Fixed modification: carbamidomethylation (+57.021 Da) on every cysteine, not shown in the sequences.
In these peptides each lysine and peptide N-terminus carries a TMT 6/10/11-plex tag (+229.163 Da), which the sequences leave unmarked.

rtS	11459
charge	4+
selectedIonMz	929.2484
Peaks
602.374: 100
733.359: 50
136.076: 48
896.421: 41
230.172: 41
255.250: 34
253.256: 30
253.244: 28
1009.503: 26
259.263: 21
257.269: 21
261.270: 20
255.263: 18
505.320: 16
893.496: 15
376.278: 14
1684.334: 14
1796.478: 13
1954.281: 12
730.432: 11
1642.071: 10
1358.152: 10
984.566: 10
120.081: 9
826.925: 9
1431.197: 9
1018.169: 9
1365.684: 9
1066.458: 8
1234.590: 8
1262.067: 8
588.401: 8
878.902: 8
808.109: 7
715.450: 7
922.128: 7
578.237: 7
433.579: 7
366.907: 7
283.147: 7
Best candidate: AMWDYIVLDTKPSFVTGQFYYQPEK, probability 0.90
Molecular formula: C168[13C]12H264N33[15N]3O46S; Monoisotopic mass: 3712.9460 Da; Precursor error: +5.0 ppm; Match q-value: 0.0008
Assignments: 602.374 -> y(3), 733.359 -> b(4), 136.076 -> Imm-Y, 896.421 -> b(5), 230.172 -> intact tag, 1009.503 -> b(6), 505.320 -> y(2), 893.496 -> y(5), 376.278 -> y(1), 730.432 -> y(4), 120.081 -> Imm-F

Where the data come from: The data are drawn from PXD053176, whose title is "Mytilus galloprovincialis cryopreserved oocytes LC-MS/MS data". The sample was taken from Mytilus galloprovincialis. Sample details: material: oocytes; multiplexed conditions: seawater control, DMSO 1.5 M, ethylene glycol 1.5 M, each cryoprotectant with flash freezing or monitored slow freezing; fraction: 8. Enzyme used for proteolysis: trypsin. Instrument used: LTQ Orbitrap Elite.